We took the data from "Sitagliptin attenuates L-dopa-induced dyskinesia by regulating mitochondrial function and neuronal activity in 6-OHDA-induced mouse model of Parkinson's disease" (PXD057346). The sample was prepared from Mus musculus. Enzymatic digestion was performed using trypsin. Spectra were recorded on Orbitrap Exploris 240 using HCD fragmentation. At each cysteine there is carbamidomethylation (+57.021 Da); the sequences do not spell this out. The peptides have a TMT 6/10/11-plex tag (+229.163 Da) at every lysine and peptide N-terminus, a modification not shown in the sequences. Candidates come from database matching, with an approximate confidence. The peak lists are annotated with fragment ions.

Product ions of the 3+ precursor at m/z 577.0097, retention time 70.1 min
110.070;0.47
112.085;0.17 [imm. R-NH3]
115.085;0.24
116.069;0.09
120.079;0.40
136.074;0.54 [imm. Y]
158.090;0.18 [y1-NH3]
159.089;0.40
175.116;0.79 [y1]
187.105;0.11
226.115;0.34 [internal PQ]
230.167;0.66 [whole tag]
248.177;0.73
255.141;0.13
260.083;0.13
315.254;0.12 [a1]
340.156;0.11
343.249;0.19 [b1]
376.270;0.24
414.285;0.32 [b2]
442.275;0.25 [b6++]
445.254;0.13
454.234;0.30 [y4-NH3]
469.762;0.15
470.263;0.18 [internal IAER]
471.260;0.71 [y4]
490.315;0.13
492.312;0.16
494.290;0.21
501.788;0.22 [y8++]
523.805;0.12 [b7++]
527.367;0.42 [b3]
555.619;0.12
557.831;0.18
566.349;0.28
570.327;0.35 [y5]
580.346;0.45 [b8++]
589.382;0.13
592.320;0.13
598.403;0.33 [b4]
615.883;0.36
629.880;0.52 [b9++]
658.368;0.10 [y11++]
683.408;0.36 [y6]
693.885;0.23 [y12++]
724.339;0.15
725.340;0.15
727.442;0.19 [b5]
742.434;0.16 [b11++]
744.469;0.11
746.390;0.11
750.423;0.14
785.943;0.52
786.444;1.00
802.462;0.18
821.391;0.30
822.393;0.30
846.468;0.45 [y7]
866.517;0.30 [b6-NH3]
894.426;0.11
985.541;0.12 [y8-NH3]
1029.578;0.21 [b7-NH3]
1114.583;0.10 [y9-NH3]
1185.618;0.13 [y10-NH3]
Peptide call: LAIAERYLVPQAR
Assignment confidence: 0.99
Competing matches: none in contention
PTMs: only the fixed ones
Matched intensity: 54%
Cleavages seen: 11 of 12
Protein: Lon protease homolog, mitochondrial (Lonp1, Q8CGK3)
Neutral mass: 1728.007 Da
Order not shown by the fragments: P10-Q11